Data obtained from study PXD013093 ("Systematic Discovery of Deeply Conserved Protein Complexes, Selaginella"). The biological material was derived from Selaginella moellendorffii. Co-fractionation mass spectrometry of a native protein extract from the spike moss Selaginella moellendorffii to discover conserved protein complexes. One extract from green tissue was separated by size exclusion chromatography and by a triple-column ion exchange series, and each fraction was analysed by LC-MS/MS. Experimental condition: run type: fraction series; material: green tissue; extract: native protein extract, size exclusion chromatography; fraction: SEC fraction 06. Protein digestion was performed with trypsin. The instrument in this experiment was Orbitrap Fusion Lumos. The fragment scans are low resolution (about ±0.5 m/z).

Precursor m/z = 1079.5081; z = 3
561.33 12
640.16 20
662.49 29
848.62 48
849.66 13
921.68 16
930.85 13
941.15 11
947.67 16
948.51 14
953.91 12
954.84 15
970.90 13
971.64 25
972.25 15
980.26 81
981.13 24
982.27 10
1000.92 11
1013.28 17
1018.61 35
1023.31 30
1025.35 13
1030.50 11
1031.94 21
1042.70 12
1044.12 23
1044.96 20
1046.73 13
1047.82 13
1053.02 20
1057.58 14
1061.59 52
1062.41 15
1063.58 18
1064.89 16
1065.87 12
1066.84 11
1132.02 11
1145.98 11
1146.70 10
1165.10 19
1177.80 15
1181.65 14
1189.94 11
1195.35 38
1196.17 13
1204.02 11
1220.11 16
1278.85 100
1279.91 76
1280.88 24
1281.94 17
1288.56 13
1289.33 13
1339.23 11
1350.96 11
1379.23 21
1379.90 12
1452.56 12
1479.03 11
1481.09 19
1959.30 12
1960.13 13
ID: FADFGNEQALVWHETNVPYAVWTPDSSR
Confidence: 90%
Mods: none | Elemental formula: C148H206N38O45 | Precursor mass error: +0.8 ppm | Matched intensity: 43% | Cleavages seen: 10 of 27 | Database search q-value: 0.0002 | Species: Selaginella moellendorffii | Measured neutral mass: 3235.502 Da | Residues the ladder does not order: F1-D3, F4-V11, W12-N16, P24-R28
Ion assignments: 1278.85 y11, 980.26 b17 2+, 1279.91 y11 iso1, 848.62 y7, 1195.35 b21 2+, 1018.61 y9, 1023.31 y17 2+, 662.49 y6, 640.16 y11 2+, 947.67 y8, 1181.65 y10, 1288.56 b22 2+, 930.85 b16 2+, 849.66 y7 iso1, 1452.56 y25 2+, 561.33 y5, 1145.98 b20 2+